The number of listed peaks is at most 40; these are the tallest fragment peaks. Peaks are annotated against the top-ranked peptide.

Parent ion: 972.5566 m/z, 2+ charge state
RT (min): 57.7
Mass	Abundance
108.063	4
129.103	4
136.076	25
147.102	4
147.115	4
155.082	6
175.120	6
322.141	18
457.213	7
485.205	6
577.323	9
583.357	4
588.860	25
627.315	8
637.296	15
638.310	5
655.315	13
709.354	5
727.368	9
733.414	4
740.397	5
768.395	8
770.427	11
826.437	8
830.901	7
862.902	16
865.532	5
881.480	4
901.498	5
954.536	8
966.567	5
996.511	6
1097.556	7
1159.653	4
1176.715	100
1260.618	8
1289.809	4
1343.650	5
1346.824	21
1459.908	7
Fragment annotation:
Imm-Y: 136.076
int(GP): 155.082
y1: 175.120
b3: 322.141
a4: 457.213
b4: 485.205
y5: 583.357
y11^2: 588.860
a6: 627.315
b6-18: 637.296
b6: 655.315
a7: 740.397
b7: 768.395
y8: 865.532
y9: 966.567
y11: 1176.715
y12: 1289.809
y13: 1346.824
y14: 1459.908
Interpretation: TGYYLGIPLTGPKPLPTR - 0.99
PTMs: none
Chemical formula: C92H146N22O24
Calculated monoisotopic mass: 1943.0880 Da
Intensity explained: 68%
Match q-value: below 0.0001
Source protein: Small ribosomal subunit protein uS10m (RSM10, Q03201)
Position in protein: 65-82
Protein's organism: Saccharomyces cerevisiae
Observed mass: 1943.099 Da
Stretches of unproven order: T1-Y3, P8-L9, G11-K13, P14-T17

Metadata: In terms of species, the sample is from Saccharomyces cerevisiae. The enzyme used for digestion was trypsin. Fragmentation used: HCD.